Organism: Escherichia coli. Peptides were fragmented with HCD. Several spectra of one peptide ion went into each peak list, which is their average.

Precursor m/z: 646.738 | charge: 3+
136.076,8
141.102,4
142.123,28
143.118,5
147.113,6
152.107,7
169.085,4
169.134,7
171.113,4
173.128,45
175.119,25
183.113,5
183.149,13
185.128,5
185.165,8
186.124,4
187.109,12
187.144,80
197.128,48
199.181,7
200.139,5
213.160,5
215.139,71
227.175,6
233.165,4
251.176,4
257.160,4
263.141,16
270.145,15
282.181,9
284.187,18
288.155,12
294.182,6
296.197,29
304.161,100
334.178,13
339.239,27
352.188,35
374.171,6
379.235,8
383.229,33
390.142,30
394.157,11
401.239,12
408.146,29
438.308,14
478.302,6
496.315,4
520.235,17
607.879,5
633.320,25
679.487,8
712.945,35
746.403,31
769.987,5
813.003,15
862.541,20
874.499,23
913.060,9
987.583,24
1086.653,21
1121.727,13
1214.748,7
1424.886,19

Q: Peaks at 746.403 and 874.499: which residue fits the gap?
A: The gap is 128.096, which matches lysine (K), residue mass 128.095.

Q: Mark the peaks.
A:
y1 175.119
int VL-CO 185.165
int VS 187.109
a2 187.144
b2-H2O 197.128
int IL-CO 199.181
int VL 213.160
b2 215.139
int IL 227.175
int TVS-H2O 270.145
int TVS 288.155
b3-H2O 296.197
y2 304.161
int PLK 339.239
b4-H2O 383.229
b4 401.239
int PLKV 438.308
b5-H2O 496.315
y4 520.235
y10 2+ 607.879
y5 633.320
int PLKVLK 679.487
y12 2+ 712.945
y6 746.403
y14 2+ 813.003
y15 2+ 862.541
y7 874.499
y16 2+ 913.060
y8 987.583
y9 1086.653
y10 1214.748
y12 1424.886

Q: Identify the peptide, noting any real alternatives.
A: ITVSIPLKVLKILTDER
Est. probability: 99%

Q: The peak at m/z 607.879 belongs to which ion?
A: You are looking at y10 2+ at m/z 607.879, which corresponds to the last 10 residues (KVLKILTDER), charge 2+.

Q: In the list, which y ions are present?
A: y1, y2, y4, y5, y6, y7, y8, y9, y10, y12, y14, y15 and y16.

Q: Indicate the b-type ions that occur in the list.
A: b2 and b4.